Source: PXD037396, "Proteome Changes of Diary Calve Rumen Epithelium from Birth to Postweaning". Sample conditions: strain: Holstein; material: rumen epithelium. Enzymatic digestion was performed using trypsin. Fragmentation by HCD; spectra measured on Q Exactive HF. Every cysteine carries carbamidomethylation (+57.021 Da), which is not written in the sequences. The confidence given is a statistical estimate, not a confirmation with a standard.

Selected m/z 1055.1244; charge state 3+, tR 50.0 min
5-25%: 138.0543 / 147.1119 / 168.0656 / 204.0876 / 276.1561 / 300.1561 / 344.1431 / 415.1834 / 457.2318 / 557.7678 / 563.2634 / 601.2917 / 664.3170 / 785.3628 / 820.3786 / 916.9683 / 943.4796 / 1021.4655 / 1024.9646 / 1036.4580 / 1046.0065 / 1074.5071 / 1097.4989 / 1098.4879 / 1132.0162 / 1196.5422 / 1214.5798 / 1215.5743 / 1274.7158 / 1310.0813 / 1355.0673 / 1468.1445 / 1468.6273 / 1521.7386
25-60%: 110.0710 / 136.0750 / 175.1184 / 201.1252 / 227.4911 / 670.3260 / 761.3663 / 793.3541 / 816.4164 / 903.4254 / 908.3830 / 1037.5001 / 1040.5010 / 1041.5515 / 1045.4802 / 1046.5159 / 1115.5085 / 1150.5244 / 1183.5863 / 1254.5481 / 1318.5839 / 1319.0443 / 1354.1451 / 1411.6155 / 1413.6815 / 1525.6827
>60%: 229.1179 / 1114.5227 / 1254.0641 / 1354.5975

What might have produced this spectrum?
{"IDLDAEDEDVQDAREDALEIDTEASEEK": "90%"}

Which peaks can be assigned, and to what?
147.1119 [y1], 201.1252 [a2], 229.1179 [b2], 276.1561 [y2], 300.1561 [internal-LDA], 344.1431 [internal-DLD], 415.1834 [internal-DLDA], 457.2318 [b4], 563.2634 [y5], 793.3541 [y7], 903.4254 [y16(2+)], 908.3830 [y8], 1021.4655 [y9], 1024.9646 [y18(2+)], 1074.5071 [y19(2+)], 1132.0162 [y20(2+)], 1150.5244 [y10], 1196.5422 [y21(2+)], 1254.0641 [y22(2+)], 1310.0813 [y23-NH3(2+)], 1318.5839 [y23(2+)], 1411.6155 [y25(2+)], 1468.1445 [y26(2+)], 1525.6827 [y27(2+)]

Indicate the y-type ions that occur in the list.
y1, y2, y5, y7, y8, y9, y10, y16, y18, y19, y20, y21, y22, y23, y25, y26 and y27.

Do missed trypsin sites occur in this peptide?
Yes, 1: after R14.